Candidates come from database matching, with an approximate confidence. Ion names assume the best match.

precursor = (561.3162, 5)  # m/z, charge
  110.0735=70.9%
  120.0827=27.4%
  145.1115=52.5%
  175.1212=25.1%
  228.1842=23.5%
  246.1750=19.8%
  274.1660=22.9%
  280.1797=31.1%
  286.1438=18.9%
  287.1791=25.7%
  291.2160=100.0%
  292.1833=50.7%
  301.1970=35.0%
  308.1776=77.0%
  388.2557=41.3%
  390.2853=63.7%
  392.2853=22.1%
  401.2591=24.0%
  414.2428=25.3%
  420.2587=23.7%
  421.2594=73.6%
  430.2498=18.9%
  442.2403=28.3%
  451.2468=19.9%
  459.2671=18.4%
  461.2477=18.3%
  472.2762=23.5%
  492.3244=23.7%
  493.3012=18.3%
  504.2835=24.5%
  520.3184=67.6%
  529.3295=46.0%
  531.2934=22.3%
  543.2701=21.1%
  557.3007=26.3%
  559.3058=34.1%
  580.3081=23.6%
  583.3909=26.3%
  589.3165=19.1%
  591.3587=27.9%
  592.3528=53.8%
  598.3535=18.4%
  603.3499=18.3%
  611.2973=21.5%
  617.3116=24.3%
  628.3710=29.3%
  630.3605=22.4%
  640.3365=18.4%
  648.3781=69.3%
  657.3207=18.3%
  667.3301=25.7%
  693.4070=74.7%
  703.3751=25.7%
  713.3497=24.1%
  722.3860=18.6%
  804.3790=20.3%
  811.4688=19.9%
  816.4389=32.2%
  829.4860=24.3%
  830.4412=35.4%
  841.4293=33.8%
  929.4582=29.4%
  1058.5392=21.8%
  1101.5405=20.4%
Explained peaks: 291.2160 = y1 +K(itraq4) | 390.2853 = y2 +V | 592.3528 = y4 +AM | 693.4070 = y5 +T | 308.1776 = b1 +(itraq4)-Y | 421.2594 = b2 +L | 520.3184 = b3 +V | 591.3587 = b4 +A | 648.3781 = b5 +G | 829.4860 = b13++ | 657.3207 = y11-H2O++ | 280.1797 = a1 | 492.3244 = a3 | 110.0735 = immonium H
Possible identities: {"(itraq4)-YLVAGPVLNK(itraq4)QGEDEAHTAMVK(itraq4)": "fairly confident"}
Mods: an iTRAQ 4-plex tag on the N-terminus, an iTRAQ 4-plex tag on K10 and an iTRAQ 4-plex tag on K22
Precursor mass error: +11.9 ppm
Backbone bonds with an ion: 10 of 21
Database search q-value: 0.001
Protein: Thiol:disulfide interchange protein DsbG (DN052_00115, A0A2W1KQH2)
Protein positions: 87-108
Species: Acidithiobacillus ferrooxidans
Stretches of unproven order: P6-E13, D14-H17, A19-M20

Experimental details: Sample from Acidithiobacillus ferrooxidans ATCC 53993. The sample: strain: ATCC 53993; material: cells; itraq mix: control (114), adapted to 100 mM CdSO4 (115), 60 min shock in 75 mM CdSO4 (116). The peptides come from proteins digested with trypsin. Which instrument? TripleTOF 5600.